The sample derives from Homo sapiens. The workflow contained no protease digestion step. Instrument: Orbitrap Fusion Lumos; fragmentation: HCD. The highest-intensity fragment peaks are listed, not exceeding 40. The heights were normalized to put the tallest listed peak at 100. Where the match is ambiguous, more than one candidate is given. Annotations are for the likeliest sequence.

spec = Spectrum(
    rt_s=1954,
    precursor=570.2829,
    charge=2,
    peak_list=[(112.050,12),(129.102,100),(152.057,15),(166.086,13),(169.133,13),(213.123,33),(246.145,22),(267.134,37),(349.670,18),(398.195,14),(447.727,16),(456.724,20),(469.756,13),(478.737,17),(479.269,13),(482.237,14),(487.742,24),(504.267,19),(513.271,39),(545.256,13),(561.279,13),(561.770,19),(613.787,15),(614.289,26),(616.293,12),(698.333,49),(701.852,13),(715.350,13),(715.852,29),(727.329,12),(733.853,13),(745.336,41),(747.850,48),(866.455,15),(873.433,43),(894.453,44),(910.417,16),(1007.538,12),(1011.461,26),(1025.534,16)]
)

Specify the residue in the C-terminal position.
Phenylalanine (F).

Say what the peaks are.
873.433  b8
745.336  b7
267.134  y2
213.123  b2-NH3
1011.461  y9
487.742  b9++
561.770  precursor-NH3++
478.737  b9-H2O++
910.417  y8
166.086  y1
545.256  b5
561.279  precursor-H2O++
616.293  b6
727.329  b7-H2O

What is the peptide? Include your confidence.
KTEADAEKTF
Conf.: secure
Alternative assignments: none close